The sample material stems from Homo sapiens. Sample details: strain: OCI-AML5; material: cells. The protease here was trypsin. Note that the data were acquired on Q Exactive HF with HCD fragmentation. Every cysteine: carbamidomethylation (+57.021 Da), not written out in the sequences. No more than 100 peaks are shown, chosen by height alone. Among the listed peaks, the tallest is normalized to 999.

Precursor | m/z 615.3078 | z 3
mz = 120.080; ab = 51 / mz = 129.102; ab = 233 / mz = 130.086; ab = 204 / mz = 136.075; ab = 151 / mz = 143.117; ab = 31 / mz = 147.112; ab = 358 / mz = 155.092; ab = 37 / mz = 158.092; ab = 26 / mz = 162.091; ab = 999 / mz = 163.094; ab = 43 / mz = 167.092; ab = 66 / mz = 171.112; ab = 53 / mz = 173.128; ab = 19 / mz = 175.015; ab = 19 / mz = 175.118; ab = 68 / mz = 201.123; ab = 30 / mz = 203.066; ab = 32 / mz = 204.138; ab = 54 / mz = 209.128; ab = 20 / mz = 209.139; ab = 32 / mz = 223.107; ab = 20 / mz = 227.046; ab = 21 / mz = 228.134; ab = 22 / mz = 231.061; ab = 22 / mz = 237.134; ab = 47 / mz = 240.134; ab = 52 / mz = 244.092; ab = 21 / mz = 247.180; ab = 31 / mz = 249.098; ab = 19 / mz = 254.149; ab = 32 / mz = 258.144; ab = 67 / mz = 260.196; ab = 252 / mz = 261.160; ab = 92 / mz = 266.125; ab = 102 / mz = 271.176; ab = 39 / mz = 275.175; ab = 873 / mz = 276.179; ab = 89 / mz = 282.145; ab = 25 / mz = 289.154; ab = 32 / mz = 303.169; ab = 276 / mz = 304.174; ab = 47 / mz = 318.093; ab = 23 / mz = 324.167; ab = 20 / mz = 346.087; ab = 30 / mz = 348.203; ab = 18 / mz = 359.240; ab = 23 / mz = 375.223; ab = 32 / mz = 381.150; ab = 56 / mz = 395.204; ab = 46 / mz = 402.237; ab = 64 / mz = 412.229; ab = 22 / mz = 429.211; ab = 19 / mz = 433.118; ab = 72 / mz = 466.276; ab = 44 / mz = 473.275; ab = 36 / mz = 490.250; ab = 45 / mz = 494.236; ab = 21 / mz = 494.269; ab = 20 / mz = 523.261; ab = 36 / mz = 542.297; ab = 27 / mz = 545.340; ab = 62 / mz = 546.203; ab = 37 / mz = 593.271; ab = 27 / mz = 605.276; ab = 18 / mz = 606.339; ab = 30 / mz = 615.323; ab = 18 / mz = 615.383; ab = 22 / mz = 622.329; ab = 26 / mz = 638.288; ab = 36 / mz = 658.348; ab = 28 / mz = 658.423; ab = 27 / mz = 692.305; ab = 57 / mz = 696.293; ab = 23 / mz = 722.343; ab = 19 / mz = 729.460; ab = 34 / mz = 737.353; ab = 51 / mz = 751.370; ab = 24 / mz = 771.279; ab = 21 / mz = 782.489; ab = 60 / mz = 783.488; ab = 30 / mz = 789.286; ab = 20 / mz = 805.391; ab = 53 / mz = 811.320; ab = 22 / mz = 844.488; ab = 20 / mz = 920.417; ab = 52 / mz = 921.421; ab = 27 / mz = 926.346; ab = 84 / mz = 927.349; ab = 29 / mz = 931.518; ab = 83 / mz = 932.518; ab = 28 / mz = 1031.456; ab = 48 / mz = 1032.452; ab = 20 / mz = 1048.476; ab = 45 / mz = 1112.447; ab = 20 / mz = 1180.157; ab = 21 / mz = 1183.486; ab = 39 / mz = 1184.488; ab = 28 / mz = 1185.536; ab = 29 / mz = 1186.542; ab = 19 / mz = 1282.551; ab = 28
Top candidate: (+26.02)-IYVASVHQDLSDDDIK 90%
Calculated monoisotopic mass: 1842.9000 Da
Share of listed intensity explained: 57%
Cleavages seen: 13 of 15
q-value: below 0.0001
Source protein: Poly(U)-binding-splicing factor PUF60 (PUF60, Q9UHX1)
Protein positions: 228-243
Taxon: Homo sapiens
Precursor neutral mass: 1842.902 Da
Stretches of unproven order: I1-Y2, S5-V6
Peaks accounted for: 129.10 [y1-H2O]; 130.09 [y1-NH3]; 136.08 [imm(Y)]; 143.12 [int(VA-CO)]; 147.11 [y1]; 171.11 [int(VA)]; 173.13 [int(LS-CO)]; 201.12 [int(LS)]; 203.07 [int(SD)]; 209.14 [int(VH-CO)]; 231.06 [int(DD)]; 237.13 [int(VH)]; 240.13 [int(VAS-H2O)]; 244.09 [int(QD)]; 258.14 [int(VAS)]; 260.20 [y2]; 266.13 [int(HQ)]; 275.18 [a2]; 276.18 [a2 M+1]; 303.17 [b2]; 304.17 [b2 M+1]; 318.09 [int(SDD)]; 324.17 [int(SVH)]; 346.09 [int(DDD)]; 375.22 [y3]; 381.15 [int(HQD)]; 395.20 [int(ASVH)]; 402.24 [b3]; 433.12 [int(SDDD)]; 473.28 [b4]; 490.25 [y4]; 494.24 [int(HQDL)]; 542.30 [b5-H2O]; 593.27 [y10^2]; 605.28 [y5]; 692.31 [y6]; 805.39 [y7]; 920.42 [y8]; 921.42 [y8 M+1]; 1031.46 [y9-NH3]; 1032.45 [y9-NH3 M+1]; 1048.48 [y9]; 1185.54 [y10]; 1186.54 [y10 M+1]